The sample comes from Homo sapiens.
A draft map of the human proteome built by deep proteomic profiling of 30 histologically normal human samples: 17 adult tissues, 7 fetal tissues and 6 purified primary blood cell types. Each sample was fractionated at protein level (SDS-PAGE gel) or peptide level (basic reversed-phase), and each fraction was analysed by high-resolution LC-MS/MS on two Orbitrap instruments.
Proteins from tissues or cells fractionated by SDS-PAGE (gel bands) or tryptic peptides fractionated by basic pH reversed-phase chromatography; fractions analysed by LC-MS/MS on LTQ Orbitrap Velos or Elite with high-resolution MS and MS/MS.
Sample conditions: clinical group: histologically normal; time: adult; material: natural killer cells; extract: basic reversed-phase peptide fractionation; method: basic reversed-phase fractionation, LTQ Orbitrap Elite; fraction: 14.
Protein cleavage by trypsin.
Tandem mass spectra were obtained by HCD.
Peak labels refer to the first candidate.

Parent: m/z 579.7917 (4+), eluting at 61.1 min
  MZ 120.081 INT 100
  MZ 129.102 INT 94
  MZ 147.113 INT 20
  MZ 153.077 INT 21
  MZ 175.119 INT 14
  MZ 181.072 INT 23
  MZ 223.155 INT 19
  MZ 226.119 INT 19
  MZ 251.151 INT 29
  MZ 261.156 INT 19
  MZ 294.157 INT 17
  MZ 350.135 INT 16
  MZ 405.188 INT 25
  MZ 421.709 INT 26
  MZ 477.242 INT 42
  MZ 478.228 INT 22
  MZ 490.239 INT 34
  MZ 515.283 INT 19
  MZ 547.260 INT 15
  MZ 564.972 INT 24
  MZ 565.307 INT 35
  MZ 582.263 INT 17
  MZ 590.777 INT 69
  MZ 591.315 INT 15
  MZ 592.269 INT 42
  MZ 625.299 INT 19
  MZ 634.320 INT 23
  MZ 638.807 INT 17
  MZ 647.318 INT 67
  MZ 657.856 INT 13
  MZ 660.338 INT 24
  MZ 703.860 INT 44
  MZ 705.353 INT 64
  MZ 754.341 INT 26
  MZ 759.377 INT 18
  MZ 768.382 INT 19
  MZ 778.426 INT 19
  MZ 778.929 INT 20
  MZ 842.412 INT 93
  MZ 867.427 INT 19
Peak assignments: Imm-F = 120.081, a1 = 129.102, y1 = 175.119, int HL-CO = 223.155, int HL = 251.151, int SDF = 350.135, y7++ = 421.709, y4 = 477.242, int KSDF = 478.228, y8++ = 490.239, y9++ = 547.260, y10-NH3++ = 582.263, y10++ = 590.777, y5 = 592.269, b5 = 634.320, y11-NH3++ = 638.807, y11++ = 647.318, b11-H2O++ = 660.338, y12++ = 703.860, y6 = 705.353, y13-H2O++ = 759.377, y13++ = 768.382, y7 = 842.412
Best hit: [Carbamyl]-IKSDFFELLSNHHLDSQSR (99%)
Modifications: carbamylation on the N-terminus
Formula: C101H154N30O33
Calculated monoisotopic mass: 2315.1295 Da
Precursor error: +3.6 ppm
Bond coverage: 12 of 18
Protein match: Transcription elongation regulator 1 (TCERG1, O14776)
Position in protein: 795-813